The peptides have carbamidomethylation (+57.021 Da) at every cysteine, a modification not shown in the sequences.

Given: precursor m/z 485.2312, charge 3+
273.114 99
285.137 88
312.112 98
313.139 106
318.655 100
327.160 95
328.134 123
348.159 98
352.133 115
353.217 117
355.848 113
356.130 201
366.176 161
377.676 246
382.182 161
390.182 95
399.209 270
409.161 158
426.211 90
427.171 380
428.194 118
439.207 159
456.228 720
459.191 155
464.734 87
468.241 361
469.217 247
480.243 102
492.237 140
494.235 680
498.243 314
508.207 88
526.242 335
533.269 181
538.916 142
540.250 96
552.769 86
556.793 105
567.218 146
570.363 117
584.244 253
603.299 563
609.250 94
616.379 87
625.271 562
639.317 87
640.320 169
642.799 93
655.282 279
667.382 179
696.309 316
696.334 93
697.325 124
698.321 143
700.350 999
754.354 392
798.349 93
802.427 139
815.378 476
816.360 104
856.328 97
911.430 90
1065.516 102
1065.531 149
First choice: VAW(+31.99)HIDPFGHSR
Confidence in the match: 0.85
Next best: something unlisted (0.15)
Calculated monoisotopic mass: 1452.6898 Da
Backbone bonds with an ion: 7 of 11
From protein: Lysosomal alpha-mannosidase (Man2b1, O09159)
Protein positions: 191-202
Protein's organism: Mus musculus
What each peak is: y6 (700.350), y4 (456.228), y5 (603.299), y7 (815.378), b6 (754.354), AW(+31.99)H internal (427.171), b4 (526.242), a4 (498.243), y3 (399.209), W(+31.99)HID internal (584.244), W(+31.99)HI internal (469.217), b6++ (377.676), y9++ (533.269), HID internal (366.176), y3-NH3 (382.182), y4-NH3 (439.207), y9+++ (355.848), y9 (1065.516), y7-NH3 (798.349), b7++ (426.211), y8-NH3 (911.430), y8++ (464.734), b5 (639.317)

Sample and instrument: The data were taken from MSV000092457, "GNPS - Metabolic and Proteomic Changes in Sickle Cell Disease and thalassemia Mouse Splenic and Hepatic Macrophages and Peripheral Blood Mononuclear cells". The sample analysed here came from Mus musculus. Recorded for this sample: material: spleen macrophages; health: beta-thalassemia; genotype: Hbbth3/+ (heterozygous beta1/beta2 globin deletion). Proteolysis was carried out with trypsin. Measured on timsTOF Pro 2.